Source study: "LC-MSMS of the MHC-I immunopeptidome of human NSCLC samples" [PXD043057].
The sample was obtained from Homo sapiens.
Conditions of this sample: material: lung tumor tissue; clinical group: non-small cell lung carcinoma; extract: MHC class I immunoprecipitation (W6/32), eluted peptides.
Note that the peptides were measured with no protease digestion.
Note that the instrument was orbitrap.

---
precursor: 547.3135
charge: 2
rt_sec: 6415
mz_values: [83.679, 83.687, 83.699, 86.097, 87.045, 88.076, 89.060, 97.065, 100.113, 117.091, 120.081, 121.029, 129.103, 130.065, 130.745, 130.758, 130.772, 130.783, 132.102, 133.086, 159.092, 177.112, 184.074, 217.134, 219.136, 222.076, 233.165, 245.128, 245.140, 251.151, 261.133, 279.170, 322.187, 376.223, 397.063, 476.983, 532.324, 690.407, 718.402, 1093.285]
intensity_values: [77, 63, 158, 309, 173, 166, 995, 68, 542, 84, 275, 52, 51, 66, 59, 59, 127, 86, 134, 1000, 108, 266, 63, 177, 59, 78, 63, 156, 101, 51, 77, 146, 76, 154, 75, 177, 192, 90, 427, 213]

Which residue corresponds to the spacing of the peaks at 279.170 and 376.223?
Difference 97.053, in line with proline (P) (residue mass 97.053).

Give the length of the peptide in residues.
Its length is 9 residues.

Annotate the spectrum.
m/z 132.102: y1 +L
m/z 279.170: y2 +F
m/z 376.223: y3 +P
m/z 251.151: b2 +HL
m/z 322.187: b3 +A
m/z 532.324: b5 +PL
m/z 718.402: b6 +W
m/z 690.407: a6
m/z 86.097: imm L/I
m/z 120.081: imm F
m/z 159.092: imm W

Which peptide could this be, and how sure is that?
  HLAPLWPFL [99%]

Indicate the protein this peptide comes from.
Neuroplastin (NPTN, Q9Y639), residues 336 to 344.

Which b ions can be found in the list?
b2, b3, b5 and b6.